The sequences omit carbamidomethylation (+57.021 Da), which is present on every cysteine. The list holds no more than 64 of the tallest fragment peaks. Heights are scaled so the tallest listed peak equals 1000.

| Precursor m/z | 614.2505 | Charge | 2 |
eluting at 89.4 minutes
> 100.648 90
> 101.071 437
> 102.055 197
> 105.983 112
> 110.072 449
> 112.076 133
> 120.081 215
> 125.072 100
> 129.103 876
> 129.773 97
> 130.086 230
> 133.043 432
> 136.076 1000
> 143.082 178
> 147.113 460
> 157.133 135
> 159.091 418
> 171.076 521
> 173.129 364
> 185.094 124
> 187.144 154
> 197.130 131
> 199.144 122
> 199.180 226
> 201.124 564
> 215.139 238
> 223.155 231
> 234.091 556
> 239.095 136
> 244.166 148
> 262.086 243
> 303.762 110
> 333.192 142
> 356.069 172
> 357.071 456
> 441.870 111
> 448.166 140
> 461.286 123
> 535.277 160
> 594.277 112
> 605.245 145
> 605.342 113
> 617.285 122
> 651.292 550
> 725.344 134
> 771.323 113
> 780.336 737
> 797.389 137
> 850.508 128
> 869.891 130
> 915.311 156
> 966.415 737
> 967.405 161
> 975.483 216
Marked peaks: immonium E = 102.055; y1-H2O = 129.103; y1-NH3 = 130.086; a1 = 133.043; y1 = 147.113; immonium W = 159.091; a2 = 234.091; b2 = 262.086; y2 = 333.192; b3 = 448.166; y4 = 594.277; parent-H2O++ = 605.245; y5 = 651.292; y6 = 780.336; y7 = 966.415
Shortlist: {"CTWEGCTWK": "99%"}
Chemical formula: C53H74N14O16S2; Precursor mass error: +1.3 ppm

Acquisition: Organism: Homo sapiens. Protease: trypsin. Peptide fragmentation: HCD.